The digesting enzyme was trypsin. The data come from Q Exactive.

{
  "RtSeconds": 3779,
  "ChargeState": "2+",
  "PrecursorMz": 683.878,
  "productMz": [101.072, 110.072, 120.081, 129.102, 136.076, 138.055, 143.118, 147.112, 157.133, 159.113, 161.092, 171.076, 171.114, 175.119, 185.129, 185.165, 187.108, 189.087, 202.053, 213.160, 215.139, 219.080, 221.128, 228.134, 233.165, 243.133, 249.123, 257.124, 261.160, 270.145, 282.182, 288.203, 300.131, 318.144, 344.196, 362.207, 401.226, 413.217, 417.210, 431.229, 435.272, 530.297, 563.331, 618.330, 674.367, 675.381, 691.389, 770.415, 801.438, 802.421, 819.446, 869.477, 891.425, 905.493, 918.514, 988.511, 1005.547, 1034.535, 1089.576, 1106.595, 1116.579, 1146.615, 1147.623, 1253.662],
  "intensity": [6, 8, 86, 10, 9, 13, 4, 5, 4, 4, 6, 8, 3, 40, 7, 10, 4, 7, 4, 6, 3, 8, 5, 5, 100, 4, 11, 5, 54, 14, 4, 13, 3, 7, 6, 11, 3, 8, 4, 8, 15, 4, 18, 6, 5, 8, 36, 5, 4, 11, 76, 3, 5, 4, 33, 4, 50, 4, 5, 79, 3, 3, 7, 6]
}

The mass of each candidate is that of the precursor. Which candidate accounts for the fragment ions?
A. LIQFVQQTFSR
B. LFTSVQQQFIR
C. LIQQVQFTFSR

LFTSVQQQFIR, listed as B.

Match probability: 0.99
Peak identities: a2 233.165; F immonium 120.081; y9 1106.595; y6 819.446; b2 261.160; y8 1005.547; y1 175.119; y5 691.389; y7 918.514; y4 563.331; y3 435.272; y2 288.203; y6-NH3 802.421; int FT 249.123; b3 362.207; int TS-H2O 171.076; b4-H2O 431.229; int TS 189.087; Q immonium 101.072; y10-H2O^2+ 618.330; y10 1253.662; int TS-CO 161.092; b3-H2O 344.196; int VQ 228.134; y9-NH3 1089.576; y5-NH3 674.367; int QQ 257.124; int FT-CO 221.128; int SV-CO 159.113; y8-NH3 988.511; int SV 187.108; b5-H2O 530.297